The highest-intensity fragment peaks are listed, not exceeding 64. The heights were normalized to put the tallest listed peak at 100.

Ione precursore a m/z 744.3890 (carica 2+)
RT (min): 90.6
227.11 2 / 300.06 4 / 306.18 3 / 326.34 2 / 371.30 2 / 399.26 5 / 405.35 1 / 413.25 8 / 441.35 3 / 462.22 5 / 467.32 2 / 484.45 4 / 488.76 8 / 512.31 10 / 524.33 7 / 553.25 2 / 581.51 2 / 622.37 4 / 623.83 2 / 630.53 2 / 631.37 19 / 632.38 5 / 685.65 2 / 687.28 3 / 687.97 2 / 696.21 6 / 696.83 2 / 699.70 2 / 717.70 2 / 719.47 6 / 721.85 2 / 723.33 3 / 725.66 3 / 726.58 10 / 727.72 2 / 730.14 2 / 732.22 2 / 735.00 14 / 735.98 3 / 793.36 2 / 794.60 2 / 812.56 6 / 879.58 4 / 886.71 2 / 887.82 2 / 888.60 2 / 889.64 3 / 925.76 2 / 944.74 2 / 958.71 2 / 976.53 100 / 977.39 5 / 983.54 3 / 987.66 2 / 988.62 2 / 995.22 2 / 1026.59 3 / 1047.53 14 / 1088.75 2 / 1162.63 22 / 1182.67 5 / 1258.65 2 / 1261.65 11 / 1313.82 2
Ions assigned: y2 (306.18) | a4 (413.25) | b4 (441.35) | y4 (462.22) | a5 (484.45) | y9^2+ (488.76) | b5 (512.31) | y10^2+ (524.33) | y12-18^2+ (622.37) | y12^2+ (631.37) | y6 (632.38) | y7 (719.47) | y8 (879.58) | y9 (976.53) | y9 isotope (977.39) | b10 (1026.59) | y10 (1047.53) | y11 (1162.63) | b12 (1182.67) | y12 (1261.65) | b13 (1313.82)
Candidates:
* ILVDAPC(+57.02)SGLGVMR (99%)
Mods: carbamidomethylation on C7 | Elemental formula: C63H110N18O19S2 | Monoisotopic mass: 1486.7636 Da | Bond coverage: 10 of 13 | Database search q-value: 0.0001 | Organism: Staphylococcus aureus

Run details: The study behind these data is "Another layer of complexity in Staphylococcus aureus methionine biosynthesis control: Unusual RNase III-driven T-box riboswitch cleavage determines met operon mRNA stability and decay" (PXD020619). The sample analysed here came from Staphylococcus aureus subsp. aureus str. Newman. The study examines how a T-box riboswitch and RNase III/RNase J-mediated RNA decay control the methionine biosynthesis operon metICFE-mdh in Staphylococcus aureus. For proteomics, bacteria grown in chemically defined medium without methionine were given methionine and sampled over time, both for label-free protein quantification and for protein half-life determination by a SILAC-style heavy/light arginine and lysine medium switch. Protein digestion was performed with trypsin. Fragmentation by CID. The fragment scans are low resolution (about ±0.5 m/z).